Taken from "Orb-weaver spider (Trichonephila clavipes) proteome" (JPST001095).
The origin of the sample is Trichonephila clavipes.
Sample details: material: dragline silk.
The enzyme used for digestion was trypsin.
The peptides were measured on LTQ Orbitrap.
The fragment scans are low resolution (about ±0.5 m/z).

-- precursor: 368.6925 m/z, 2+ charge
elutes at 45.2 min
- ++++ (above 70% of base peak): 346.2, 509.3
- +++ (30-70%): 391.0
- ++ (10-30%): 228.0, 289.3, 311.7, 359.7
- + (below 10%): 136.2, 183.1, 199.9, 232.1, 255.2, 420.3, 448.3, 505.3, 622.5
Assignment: GGLYGGGR 99%
Formula: C31H49N11O10; Calculated monoisotopic mass: 735.3664 Da; Matched intensity: 96%; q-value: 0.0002; Protein: Major ampullate spidroin 3B variant 1 (MaSp3B1, A0A8X6WL15); Position in protein: 268-275; Species: Trichonephila clavipes; Observed mass: 735.370 Da; Stretches of unproven order: G7-R8
Ion assignments:
- b3, 228.0
- y3, 289.3
- y6^2+, 311.7
- y4, 346.2
- prec-H2O^2+, 359.7
- b4, 391.0
- b5, 448.3
- b6, 505.3
- y5, 509.3